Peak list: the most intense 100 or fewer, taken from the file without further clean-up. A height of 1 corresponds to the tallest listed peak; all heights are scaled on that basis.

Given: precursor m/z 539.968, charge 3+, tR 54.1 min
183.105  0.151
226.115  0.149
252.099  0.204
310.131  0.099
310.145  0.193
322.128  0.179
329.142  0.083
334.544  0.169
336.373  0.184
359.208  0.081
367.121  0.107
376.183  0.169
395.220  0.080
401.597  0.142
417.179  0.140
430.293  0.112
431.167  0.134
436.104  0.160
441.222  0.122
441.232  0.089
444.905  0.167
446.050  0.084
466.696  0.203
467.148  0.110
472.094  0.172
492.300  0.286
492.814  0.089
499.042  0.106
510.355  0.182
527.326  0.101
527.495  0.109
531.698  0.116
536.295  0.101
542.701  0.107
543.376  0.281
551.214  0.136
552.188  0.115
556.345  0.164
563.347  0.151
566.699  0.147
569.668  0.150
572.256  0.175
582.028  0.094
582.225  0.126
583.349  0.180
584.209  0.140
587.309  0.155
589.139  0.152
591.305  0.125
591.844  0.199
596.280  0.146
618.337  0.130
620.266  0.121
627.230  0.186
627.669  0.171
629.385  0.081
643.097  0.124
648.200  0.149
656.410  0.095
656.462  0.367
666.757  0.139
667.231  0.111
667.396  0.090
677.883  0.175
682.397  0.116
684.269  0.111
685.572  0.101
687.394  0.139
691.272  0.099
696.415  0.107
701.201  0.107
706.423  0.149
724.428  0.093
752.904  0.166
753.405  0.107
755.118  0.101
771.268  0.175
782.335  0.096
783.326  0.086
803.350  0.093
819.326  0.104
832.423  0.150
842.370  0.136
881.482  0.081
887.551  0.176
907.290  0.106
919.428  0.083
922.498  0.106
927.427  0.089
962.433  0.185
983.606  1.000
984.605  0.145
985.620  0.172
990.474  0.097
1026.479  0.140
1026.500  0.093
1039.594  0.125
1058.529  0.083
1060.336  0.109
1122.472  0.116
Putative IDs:
1) IDYDKPETLILGLK (90%)
Calculated monoisotopic mass: 1616.9025 Da
Matched intensity: 20%
Bond coverage: 6 of 13
Observed mass: 1616.882 Da
Residues whose order the peaks leave open: D2-D4, P6-T8, L11-K14
Assigned peaks:
* 983.606 = y(9)
* 656.462 = y(6)
* 492.300 = y(9)^2
* 543.376 = y(5)
* 962.433 = b(8)
* 752.904 = y(13)^2
* 556.345 = y(10)^2
* 984.605 = y(9) iso1
* 430.293 = y(4)
* 753.405 = y(13)^2 iso1

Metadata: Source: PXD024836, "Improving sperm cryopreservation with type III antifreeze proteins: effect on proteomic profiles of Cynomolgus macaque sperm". Sample details: organism: Macaca fascicularis; material: sperm. Protease for the digest: trypsin. Mass spectrometer used: timsTOF Pro.